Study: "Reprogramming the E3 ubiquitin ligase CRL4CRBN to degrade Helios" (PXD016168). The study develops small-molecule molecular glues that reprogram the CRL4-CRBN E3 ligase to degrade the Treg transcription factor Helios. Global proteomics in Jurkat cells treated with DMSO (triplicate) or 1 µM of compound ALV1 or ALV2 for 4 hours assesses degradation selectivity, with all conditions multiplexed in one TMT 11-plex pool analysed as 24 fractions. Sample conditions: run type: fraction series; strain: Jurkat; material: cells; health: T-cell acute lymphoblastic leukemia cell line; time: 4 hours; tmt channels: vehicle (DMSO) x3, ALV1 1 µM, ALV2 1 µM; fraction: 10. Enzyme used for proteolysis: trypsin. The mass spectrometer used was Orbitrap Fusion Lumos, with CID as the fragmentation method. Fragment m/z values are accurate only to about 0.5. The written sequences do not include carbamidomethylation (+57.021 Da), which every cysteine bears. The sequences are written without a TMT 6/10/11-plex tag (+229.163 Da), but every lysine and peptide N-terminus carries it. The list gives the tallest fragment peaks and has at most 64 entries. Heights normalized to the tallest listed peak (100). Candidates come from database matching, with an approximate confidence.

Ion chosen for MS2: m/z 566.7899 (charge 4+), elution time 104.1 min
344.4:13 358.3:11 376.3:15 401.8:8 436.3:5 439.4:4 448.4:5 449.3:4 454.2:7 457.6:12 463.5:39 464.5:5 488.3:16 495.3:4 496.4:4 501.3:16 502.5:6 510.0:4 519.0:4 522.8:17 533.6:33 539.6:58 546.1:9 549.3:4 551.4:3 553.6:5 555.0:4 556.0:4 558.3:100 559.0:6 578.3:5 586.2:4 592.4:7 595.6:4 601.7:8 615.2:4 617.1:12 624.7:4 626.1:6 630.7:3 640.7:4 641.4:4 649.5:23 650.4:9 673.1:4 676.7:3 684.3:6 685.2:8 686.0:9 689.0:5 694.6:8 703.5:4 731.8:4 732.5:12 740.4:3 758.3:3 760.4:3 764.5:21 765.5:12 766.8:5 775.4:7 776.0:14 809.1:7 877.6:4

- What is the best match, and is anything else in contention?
  CMGHSSFITHLDWSK (0.99)

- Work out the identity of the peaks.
  y7++: 558.3
b12+++: 539.6
y2+: 463.5
y3+: 649.5
y4+: 764.5
b11+++: 501.3
y1+: 376.3
b9-H2O++: 617.1
y4+ 13C: 765.5
b4++ or y1-H2O+: 358.3
y3+ 13C: 650.4
b13+++: 601.7
b10++: 694.6
b5++: 401.8
b3+: 578.3
y2+ 13C: 464.5
y5+: 877.6